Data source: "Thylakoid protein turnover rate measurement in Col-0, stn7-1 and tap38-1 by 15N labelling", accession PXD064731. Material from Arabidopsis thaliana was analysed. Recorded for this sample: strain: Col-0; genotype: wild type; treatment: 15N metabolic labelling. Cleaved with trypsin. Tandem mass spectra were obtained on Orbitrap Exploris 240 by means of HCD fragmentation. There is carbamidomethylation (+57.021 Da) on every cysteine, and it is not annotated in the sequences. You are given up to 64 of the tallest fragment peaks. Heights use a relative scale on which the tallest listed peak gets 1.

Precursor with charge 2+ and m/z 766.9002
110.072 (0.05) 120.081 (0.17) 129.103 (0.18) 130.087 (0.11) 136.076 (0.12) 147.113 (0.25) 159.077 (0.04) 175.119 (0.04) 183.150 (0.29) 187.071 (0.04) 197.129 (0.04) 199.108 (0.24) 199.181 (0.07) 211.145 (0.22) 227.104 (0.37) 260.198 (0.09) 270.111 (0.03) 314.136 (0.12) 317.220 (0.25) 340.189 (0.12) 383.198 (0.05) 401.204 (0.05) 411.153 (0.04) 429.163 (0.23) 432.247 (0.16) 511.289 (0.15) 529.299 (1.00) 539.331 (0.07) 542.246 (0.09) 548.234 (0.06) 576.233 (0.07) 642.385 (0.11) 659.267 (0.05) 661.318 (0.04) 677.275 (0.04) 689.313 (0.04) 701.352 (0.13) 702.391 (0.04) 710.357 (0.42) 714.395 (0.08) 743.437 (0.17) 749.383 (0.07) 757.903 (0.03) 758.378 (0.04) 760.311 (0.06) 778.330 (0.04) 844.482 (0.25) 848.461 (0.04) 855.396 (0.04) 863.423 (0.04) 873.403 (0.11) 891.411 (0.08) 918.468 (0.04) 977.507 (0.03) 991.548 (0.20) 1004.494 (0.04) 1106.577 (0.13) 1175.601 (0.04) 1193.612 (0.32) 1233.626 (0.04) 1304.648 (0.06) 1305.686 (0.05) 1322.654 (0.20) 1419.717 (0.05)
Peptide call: LPESDFTTLPN[+0.9840]GLK - 99%
Modifications: deamidation on N11
Formula: C69H109N15O24
Calculated monoisotopic mass: 1531.7770 Da
Precursor error: +5.8 ppm
Explained intensity: 82%
Cleavages seen: 13 of 13
Neutral mass: 1531.786 Da
Order not shown by the fragments: none
Peaks accounted for: {"y1": 147.113, "y2": 260.198, "y3": 317.220, "y4": 432.247, "y5": 529.299, "y6": 642.385, "y7": 743.437, "y8": 844.482, "y9": 991.548, "y10": 1106.577, "y11": 1193.612, "y12": 1322.654, "y13": 1419.717, "y13++": 710.357, "b2": 211.145, "b3": 340.189, "b5": 542.246, "b6": 689.313, "b8": 891.411, "b9": 1004.494, "y1-H2O": 129.103, "y1-NH3": 130.087, "y11-H2O": 1175.601, "y12-H2O": 1304.648, "y13-H2O++": 701.352, "b8-H2O": 873.403, "a2": 183.150, "a6": 661.318, "a8": 863.423, "precursor-H2O++": 757.903, "precursor-NH3++": 758.378, "internal-PE-CO": 199.108, "internal-PE": 227.104, "internal-PN[+0.9840]G": 270.111, "internal-PES": 314.136, "internal-PESD": 429.163, "internal-PESDF": 576.233, "imm F": 120.081}